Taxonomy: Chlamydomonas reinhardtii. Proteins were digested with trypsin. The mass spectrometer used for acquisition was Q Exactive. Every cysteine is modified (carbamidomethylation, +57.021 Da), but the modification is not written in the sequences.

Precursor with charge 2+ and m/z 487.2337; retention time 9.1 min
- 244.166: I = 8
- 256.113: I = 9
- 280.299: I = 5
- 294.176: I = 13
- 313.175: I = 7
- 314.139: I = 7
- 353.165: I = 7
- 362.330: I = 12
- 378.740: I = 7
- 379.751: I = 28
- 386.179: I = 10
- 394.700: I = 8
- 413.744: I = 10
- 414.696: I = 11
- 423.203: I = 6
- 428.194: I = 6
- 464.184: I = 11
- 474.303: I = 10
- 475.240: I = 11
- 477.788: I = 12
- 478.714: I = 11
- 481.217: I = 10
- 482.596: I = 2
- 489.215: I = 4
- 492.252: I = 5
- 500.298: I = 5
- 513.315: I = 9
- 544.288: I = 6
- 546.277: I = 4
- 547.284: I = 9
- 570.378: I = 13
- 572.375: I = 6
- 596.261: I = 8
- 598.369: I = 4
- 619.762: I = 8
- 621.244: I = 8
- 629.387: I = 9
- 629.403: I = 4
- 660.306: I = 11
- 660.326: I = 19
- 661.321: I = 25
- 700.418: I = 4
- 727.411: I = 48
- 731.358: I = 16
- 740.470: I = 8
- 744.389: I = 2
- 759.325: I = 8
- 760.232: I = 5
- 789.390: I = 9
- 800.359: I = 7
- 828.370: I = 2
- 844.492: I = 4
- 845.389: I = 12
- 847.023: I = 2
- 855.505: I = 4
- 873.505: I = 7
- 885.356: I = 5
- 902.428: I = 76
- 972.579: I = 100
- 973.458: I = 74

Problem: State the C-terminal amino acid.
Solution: Residue: arginine (R).

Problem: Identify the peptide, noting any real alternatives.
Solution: AGGGANAYHR - 0.99

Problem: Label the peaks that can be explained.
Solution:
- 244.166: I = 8 ?
- 256.113: I = 9 ?
- 280.299: I = 5 ?
- 294.176: I = 13 ?
- 313.175: I = 7 ?
- 314.139: I = 7 ?
- 353.165: I = 7 ?
- 362.330: I = 12 ?
- 378.740: I = 7 ?
- 379.751: I = 28 ?
- 386.179: I = 10 y7-NH3++
- 394.700: I = 8 y7++
- 413.744: I = 10 ?
- 414.696: I = 11 y8-NH3++
- 423.203: I = 6 y8++
- 428.194: I = 6 b6+
- 464.184: I = 11 ?
- 474.303: I = 10 ?
- 475.240: I = 11 y3+
- 477.788: I = 12 ?
- 478.714: I = 11 precursor-NH3++
- 481.217: I = 10 b7-H2O+
- 482.596: I = 2 ?
- 489.215: I = 4 ?
- 492.252: I = 5 ?
- 500.298: I = 5 ?
- 513.315: I = 9 ?
- 544.288: I = 6 ?
- 546.277: I = 4 y4+
- 547.284: I = 9 ?
- 570.378: I = 13 ?
- 572.375: I = 6 ?
- 596.261: I = 8 ?
- 598.369: I = 4 ?
- 619.762: I = 8 ?
- 621.244: I = 8 ?
- 629.387: I = 9 ?
- 629.403: I = 4 ?
- 660.306: I = 11 ?
- 660.326: I = 19 y5+
- 661.321: I = 25 ?
- 700.418: I = 4 ?
- 727.411: I = 48 ?
- 731.358: I = 16 y6+
- 740.470: I = 8 ?
- 744.389: I = 2 ?
- 759.325: I = 8 ?
- 760.232: I = 5 ?
- 789.390: I = 9 ?
- 800.359: I = 7 ?
- 828.370: I = 2 y8-NH3+
- 844.492: I = 4 ?
- 845.389: I = 12 y8+
- 847.023: I = 2 ?
- 855.505: I = 4 ?
- 873.505: I = 7 ?
- 885.356: I = 5 ?
- 902.428: I = 76 y9+
- 972.579: I = 100 ?
- 973.458: I = 74 precursor+

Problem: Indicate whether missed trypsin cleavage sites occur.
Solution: Missed sites: 0.

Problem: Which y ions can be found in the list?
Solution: y3, y4, y5, y6, y7, y8 and y9.